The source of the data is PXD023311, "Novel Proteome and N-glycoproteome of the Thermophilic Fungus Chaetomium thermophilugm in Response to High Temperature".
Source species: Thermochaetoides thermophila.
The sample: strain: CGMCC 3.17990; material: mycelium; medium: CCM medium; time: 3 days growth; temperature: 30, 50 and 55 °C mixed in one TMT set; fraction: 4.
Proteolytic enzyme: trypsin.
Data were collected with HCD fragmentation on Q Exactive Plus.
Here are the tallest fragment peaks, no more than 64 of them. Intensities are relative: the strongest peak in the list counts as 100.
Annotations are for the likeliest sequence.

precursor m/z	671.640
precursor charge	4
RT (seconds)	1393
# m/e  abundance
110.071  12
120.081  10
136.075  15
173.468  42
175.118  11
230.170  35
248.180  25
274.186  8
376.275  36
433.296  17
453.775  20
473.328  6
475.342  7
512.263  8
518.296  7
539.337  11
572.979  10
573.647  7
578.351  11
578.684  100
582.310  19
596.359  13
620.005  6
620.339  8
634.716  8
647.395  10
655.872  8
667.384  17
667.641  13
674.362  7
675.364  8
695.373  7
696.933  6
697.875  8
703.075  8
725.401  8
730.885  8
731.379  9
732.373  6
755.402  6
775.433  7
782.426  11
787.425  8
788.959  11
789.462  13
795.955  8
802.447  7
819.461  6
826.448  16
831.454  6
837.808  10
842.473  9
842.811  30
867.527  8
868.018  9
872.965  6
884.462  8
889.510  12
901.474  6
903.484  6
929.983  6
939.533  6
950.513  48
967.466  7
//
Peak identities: y1 376.28, y2 539.34, y4 782.43, y6 950.51, y11^2 889.51, b3^2 453.78, b4^2 518.30, b8^2 867.53, b8^3 578.68, b10^3 634.72, precursor-17^4 667.38, F immonium 120.08, Y immonium 136.08, intact tag 230.17
Assignment: (+229.16)-K(+229.16)FD(+57.02)ELLK(+229.16)DPANEYK(+229.16)
Confidence in the match: uncertain
Lower-ranked matches: none